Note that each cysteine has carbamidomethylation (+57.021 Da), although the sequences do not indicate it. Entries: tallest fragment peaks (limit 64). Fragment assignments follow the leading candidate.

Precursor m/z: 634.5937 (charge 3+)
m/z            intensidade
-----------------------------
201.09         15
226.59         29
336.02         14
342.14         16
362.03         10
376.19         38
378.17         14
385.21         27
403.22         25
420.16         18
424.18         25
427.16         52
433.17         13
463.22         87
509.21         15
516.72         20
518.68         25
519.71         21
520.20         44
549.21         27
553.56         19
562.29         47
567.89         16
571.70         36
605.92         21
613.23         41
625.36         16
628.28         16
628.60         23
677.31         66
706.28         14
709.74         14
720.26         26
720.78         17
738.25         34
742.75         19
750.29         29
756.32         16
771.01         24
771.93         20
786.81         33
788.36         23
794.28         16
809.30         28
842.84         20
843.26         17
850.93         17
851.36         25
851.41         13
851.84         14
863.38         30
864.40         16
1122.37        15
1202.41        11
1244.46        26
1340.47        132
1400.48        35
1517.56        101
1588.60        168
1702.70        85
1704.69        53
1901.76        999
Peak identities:
  201.09 b2
  376.19 y3
  385.21 b4
  463.22 y4
  516.72 y10-17^2+
  562.29 y5
  628.60 prec-18^3+
  677.31 y6
  750.29 y14-18^2+
  788.36 y7-18
  842.84 y16-17^2+
  851.36 y16^2+
  863.38 y8
  1202.41 y11
  1340.47 b13
  1400.48 y13-18
  1517.56 y14
  1588.60 y15
  1901.76 prec
Candidate peptides:
  AELAVSEDGEGEDVSNSR + a calcium ion in place of two protons (+37.947 Da) (site open) (fairly high, 90%)
Taxon: Mus musculus
Measured neutral mass: 1900.759 Da

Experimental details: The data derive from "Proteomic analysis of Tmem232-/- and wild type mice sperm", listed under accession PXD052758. The biological material was derived from Mus musculus. The study asks how loss of the transmembrane protein TMEM232 causes immotile, malformed sperm and male infertility in mice. Sperm from caudal epididymides of three Tmem232 knockout and three wild-type adult mice were compared by TMT-labelled quantitative proteomics. Sample conditions: material: sperm from caudal epididymis; time: 8 weeks old; multiplexed genotypes: Tmem232 knockout and wild type. The digesting enzyme was trypsin. Instrument of acquisition: timsTOF Pro. Multiply charged fragments may be listed at their singly charged m/z, since the data were charge-deconvoluted.